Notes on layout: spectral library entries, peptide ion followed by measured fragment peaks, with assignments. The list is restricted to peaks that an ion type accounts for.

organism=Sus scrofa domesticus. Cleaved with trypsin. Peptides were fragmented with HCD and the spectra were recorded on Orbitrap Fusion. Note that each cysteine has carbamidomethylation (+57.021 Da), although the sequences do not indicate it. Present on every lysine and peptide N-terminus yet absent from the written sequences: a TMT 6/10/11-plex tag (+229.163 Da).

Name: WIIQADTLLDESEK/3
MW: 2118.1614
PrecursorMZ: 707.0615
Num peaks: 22
102.055 86 immonium E
230.170 547 tag ion
270.109 36 int. ADT-H2O
288.120 50 int. ADT
315.130 51 int. QAD
358.160 45 int. LDE
376.275 999 y1
416.249 205 b1
487.308 58 y2-H2O
501.341 40 a2
505.318 250 y2
529.334 293 b2
592.349 211 y3
642.417 308 b3
703.381 47 y4-H2O
721.392 138 y4
770.474 253 b4
836.418 225 y5
949.503 124 y6
956.538 152 b6
1039.576 101 b7-H2O
1057.580 113 b7
Confidence: very high, 99%

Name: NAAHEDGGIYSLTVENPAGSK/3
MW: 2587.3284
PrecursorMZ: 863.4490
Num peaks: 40
110.071 67 immonium H
136.076 49 immonium Y
173.128 63 int. SL-CO
201.123 41 int. SL
230.170 475 tag ion
312.176 55 b4^2
313.150 33 int. PAGS
344.213 36 b1
344.713 79 y5^2
376.275 194 y1
376.698 81 b5^2
415.250 41 b2
434.211 83 b6^2
462.721 131 b7^2
463.307 78 y2
482.228 34 b8-H2O^2
486.286 144 b3
491.232 999 b8^2
520.329 258 y3
538.769 38 b9-H2O^2
547.774 433 b9^2
591.365 154 y4
623.345 95 b4
629.305 160 b10^2
663.816 404 b11-H2O^2
670.408 29 y5-H2O
672.821 157 b11^2
688.417 587 y5
720.359 47 b12-H2O^2
752.391 54 b5
770.881 180 b13-H2O^2
802.460 163 y6
867.413 78 b6
913.488 43 y7-H2O
931.500 140 y7
981.454 110 b8
1030.566 75 y8
1066.542 48 a9
1094.540 91 b9
1131.611 54 y9
Confidence: very high, 99%

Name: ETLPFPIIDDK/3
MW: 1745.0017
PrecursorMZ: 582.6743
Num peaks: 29
102.055 27 immonium E
120.081 204 immonium F
183.149 386 int. LP-CO
201.123 30 int. ID-CO
211.144 158 int. LP
215.139 24 int. TL
217.133 72 int. PF-CO
229.118 27 int. ID
230.170 574 tag ion
245.129 24 int. PF
331.217 40 a1
359.212 131 b1
376.275 717 y1
432.265 49 a2
442.249 37 b2-H2O
460.260 352 b2
491.302 331 y2
545.349 127 a3
555.333 79 b3-H2O
573.344 999 b3
588.316 24 y3-H2O
606.329 538 y3
670.396 213 b4
701.396 23 y4-H2O
719.412 543 y4
789.469 263 a5
817.464 768 b5
832.496 105 y5
929.548 110 y6
Confidence: very high, 99%